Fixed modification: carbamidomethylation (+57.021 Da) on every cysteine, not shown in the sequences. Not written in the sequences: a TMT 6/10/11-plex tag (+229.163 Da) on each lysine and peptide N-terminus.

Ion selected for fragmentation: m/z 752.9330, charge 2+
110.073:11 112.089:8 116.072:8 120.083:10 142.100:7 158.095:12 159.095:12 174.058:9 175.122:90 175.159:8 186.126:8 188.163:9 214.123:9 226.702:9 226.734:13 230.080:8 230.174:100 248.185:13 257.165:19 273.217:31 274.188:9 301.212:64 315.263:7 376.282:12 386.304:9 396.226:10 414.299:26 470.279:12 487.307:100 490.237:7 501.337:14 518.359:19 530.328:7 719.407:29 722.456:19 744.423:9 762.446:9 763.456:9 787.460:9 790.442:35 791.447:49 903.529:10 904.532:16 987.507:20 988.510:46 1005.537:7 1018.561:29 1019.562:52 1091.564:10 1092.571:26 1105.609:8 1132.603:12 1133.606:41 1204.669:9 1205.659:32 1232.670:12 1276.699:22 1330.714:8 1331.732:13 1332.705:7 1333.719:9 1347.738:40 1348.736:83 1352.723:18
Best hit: ALSW(diox)AIDNVVR
Assignment confidence: probable
Alternatives: none found
Modified residues: dioxidation on W4 | Molecular formula: C64[13C]4H110N17[15N]O20 | Mass error: +17.7 ppm | Cleavages seen: 10 of 10
Marked peaks:
* 175.122 = y(1)
* 274.188 = y(2)
* 487.307 = y(4)
* 1091.564 = y(9)
* 301.212 = b(1)
* 414.299 = b(2)
* 501.337 = b(3)
* 719.407 = b(4)
* 790.442 = b(5)
* 903.529 = b(6)
* 1018.561 = b(7)
* 1132.603 = b(8)
* 158.095 = y(1)-NH3
* 257.165 = y(2)-NH3
* 470.279 = y(4)-NH3
* 987.507 = y(8)-NH3
* 273.217 = a(1)
* 386.304 = a(2)
* 762.446 = a(5)
* 744.423 = prec-NH3^2
* 186.126 = internal NV-CO
* 214.123 = internal NV
* 230.080 = internal DN
* 490.237 = internal LSW(diox)A
* 112.089 = imm R-NH3
* 159.095 = imm W
* 230.174 = whole tag

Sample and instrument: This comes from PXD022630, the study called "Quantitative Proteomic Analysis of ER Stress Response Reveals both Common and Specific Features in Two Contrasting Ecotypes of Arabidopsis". The sample is from Arabidopsis thaliana. Recorded for this sample: material: whole seedlings. Protease for the digest: trypsin. The measurements used Q Exactive as the mass spectrometer and HCD for fragmentation.